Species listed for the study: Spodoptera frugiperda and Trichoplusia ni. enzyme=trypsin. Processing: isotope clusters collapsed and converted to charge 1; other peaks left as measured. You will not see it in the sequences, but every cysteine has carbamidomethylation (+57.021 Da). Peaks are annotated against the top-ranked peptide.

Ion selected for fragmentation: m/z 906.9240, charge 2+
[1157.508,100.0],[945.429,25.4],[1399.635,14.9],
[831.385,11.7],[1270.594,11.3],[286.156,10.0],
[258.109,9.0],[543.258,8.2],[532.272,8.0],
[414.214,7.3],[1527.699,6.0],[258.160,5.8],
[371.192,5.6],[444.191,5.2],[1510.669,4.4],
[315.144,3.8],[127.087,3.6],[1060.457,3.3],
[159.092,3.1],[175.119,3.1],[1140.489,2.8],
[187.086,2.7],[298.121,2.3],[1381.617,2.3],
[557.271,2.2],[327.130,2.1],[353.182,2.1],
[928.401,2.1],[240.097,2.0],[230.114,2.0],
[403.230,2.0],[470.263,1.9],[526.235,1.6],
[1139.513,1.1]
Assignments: 1157.508 y(10); 945.429 y(8); 1399.635 y(12); 831.385 y(7); 1270.594 y(11); 286.156 b(2); 258.109 internal-QE; 543.258 b(4); 532.272 y(4); 414.214 b(3); 1527.699 y(13); 258.160 a(2); 371.192 internal-QEL; 444.191 internal-WQE; 1510.669 y(13)-NH3; 315.144 internal-WQ; 1060.457 y(9); 159.092 imm W; 175.119 y(1); 1140.489 y(10)-NH3; 1381.617 y(12)-H2O; 557.271 internal-WQEL; 327.130 internal-PDN; 353.182 internal-QEL-H2O; 928.401 y(8)-NH3; 240.097 internal-QE-H2O; 230.114 internal-QE-CO; 403.230 y(3); 526.235 b(4)-NH3
Likeliest peptide: VWQELPDNPSDEVER
Chance of being right: 99%
Also possible: none in contention
Molecular formula: C78H117N21O29 | Calculated mass: 1811.8326 Da | Precursor error: +0.5 ppm | Organism: Trichoplusia ni | Order not fixed by the main ion series: V1-W2, P9-D11, V13-E14